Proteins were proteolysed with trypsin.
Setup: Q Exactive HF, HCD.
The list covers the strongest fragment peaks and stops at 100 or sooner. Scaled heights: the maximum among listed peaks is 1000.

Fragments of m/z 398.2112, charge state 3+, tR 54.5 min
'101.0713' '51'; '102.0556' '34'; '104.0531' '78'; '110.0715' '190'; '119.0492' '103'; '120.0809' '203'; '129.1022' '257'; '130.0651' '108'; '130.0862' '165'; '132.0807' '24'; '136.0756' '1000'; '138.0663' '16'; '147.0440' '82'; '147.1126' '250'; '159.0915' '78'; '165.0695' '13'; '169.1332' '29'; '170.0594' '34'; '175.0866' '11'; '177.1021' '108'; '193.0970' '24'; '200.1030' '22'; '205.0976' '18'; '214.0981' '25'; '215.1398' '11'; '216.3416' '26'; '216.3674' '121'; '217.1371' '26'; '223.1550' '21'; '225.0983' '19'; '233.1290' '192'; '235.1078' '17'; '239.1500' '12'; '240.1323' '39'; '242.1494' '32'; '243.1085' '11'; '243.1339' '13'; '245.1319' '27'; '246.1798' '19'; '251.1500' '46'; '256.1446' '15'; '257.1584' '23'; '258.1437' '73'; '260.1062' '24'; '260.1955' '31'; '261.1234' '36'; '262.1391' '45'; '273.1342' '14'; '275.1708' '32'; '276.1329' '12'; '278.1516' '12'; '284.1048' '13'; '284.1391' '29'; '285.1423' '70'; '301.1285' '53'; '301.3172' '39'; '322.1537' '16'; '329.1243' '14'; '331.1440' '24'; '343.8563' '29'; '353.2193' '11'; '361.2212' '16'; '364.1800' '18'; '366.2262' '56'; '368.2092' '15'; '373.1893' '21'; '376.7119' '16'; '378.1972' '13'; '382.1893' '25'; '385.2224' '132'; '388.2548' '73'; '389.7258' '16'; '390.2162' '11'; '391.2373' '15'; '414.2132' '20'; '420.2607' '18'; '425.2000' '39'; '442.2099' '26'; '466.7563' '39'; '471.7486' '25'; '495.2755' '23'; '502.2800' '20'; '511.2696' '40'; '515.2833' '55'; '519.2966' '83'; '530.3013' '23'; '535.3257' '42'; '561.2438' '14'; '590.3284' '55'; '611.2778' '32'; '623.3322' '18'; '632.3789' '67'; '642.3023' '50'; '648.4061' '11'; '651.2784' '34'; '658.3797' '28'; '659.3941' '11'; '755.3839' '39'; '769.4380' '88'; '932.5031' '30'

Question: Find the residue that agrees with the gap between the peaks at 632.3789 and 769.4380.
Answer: Peak-to-peak difference 137.0591; matches histidine (H), residue mass 137.0589.

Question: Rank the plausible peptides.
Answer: {"YPYHLMLQK": 0.99}

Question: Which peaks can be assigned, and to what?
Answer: 101.0713 Q immonium | 104.0531 M immonium | 110.0715 H immonium | 129.1022 y1-18 | 130.0862 y1-17 | 136.0756 Y immonium | 147.1126 y1 | 217.1371 LM-28 internal | 223.1550 HL-28 internal | 233.1290 a2 | 242.1494 LQ internal | 245.1319 LM internal | 251.1500 HL internal | 257.1584 y2-18 | 258.1437 y2-17 | 261.1234 b2 | 273.1342 YH-28 internal | 275.1708 y2 | 301.1285 YH internal | 343.8563 y8(3+) | 373.1893 MLQ internal | 376.7119 y6-17(2+) | 382.1893 HLM internal | 385.2224 y6(2+) | 388.2548 y3 | 414.2132 YHL internal | 466.7563 y7(2+) | 495.2755 HLML internal | 511.2696 PYHL internal | 515.2833 y8(2+) | 519.2966 y4 | 561.2438 b4 | 632.3789 y5 | 642.3023 PYHLM internal | 769.4380 y6 | 932.5031 y7